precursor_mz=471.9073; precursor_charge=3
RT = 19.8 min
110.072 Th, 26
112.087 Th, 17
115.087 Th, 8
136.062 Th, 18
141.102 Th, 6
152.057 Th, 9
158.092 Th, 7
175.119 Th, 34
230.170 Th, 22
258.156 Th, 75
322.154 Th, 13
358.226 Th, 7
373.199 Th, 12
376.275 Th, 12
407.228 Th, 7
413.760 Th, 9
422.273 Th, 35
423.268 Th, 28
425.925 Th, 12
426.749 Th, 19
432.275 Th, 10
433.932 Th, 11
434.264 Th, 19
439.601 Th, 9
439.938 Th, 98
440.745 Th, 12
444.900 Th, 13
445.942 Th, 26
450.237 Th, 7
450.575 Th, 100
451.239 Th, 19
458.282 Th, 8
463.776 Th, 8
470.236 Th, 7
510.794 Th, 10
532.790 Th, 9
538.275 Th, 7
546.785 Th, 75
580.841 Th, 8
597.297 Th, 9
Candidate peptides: {"[TMT6plex]-IDREHPDM[Oxidation]R": "98%"}
Formula: C55[13C]4H97N18[15N]O19S
Calculated mass: 1412.7033 Da
Precursor mass error: -2.3 ppm
Matched intensity: 48%
Source protein: Secernin-3 (Scrn3, Q3TMH2)
Position in protein: 194-202
Precursor neutral mass: 1412.700 Da
Residues whose order the peaks leave open: I1-D2, R3-H5, P6-D7
Annotation:
110.072 Th, 26 "imm H"
112.087 Th, 17 "imm R-NH3"
115.087 Th, 8 "?"
136.062 Th, 18 "?"
141.102 Th, 6 "?"
152.057 Th, 9 "?"
158.092 Th, 7 "y1-NH3"
175.119 Th, 34 "y1"
230.170 Th, 22 "whole tag"
258.156 Th, 75 "y2-CH4SO"
322.154 Th, 13 "y2"
358.226 Th, 7 "?"
373.199 Th, 12 "?"
376.275 Th, 12 "?"
407.228 Th, 7 "?"
413.760 Th, 9 "?"
422.273 Th, 35 "?"
423.268 Th, 28 "?"
425.925 Th, 12 "?"
426.749 Th, 19 "?"
432.275 Th, 10 "?"
433.932 Th, 11 "?"
434.264 Th, 19 "?"
439.601 Th, 9 "?"
439.938 Th, 98 "?"
440.745 Th, 12 "b5^2"
444.900 Th, 13 "?"
445.942 Th, 26 "?"
450.237 Th, 7 "?"
450.575 Th, 100 "prec-CH4SO^3"
451.239 Th, 19 "?"
458.282 Th, 8 "b2"
463.776 Th, 8 "?"
470.236 Th, 7 "y4-CH4SO"
510.794 Th, 10 "?"
532.790 Th, 9 "?"
538.275 Th, 7 "b7-NH3^2"
546.785 Th, 75 "b7^2"
580.841 Th, 8 "?"
597.297 Th, 9 "?"

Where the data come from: Source organism: Mus musculus. Experimental condition: material: liver; extract: phosphopeptides (IMAC enrichment). The proteins had been digested by trypsin. Which instrument and fragmentation? Q Exactive Plus and HCD.